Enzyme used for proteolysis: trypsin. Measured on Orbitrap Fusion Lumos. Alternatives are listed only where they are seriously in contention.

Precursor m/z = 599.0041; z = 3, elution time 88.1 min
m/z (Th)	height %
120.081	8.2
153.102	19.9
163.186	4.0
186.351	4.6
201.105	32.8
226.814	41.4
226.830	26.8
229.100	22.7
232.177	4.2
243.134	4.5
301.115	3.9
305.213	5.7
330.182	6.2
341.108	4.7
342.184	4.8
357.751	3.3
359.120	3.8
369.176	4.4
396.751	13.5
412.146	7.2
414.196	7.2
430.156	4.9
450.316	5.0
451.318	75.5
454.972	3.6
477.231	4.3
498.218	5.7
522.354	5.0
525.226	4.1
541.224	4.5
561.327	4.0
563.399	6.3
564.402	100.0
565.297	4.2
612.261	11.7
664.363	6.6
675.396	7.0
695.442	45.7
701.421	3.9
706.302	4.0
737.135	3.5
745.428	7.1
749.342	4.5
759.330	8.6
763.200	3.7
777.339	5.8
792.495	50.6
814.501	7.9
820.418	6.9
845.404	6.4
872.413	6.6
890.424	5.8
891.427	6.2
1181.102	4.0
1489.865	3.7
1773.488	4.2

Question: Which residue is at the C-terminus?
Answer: K, that is, lysine.

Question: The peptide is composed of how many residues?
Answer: 14 residues.

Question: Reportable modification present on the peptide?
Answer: Affirmative: a TMTpro tag on K14.

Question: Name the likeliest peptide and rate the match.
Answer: FSLEGGDALIPMLK(tmtpro)
Confidence: 99%
Alternatives: -

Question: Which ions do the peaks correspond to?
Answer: 120.081: imm F | 201.105: int. PM-CO | 229.100: int. PM | 243.134: int. LE | 301.115: int. GGDA | 305.213: whole tag | 330.182: b(3)-H2O | 342.184: int. IPM | 359.120: int. EGGD | 396.751: y(4)++ | 451.318: y(1) | 477.231: b(4) | 564.402: y(2) | 695.442: y(3) | 706.302: b(7) | 749.342: a(8) | 759.330: b(8)-H2O | 777.339: b(8) | 792.495: y(4) | 872.413: b(9)-H2O | 890.424: b(9) | 891.427: b(9) isotope

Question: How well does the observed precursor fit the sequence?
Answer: m/z (calc) = 599.0047; error = -1.0 ppm.

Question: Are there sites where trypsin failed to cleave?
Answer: It has none.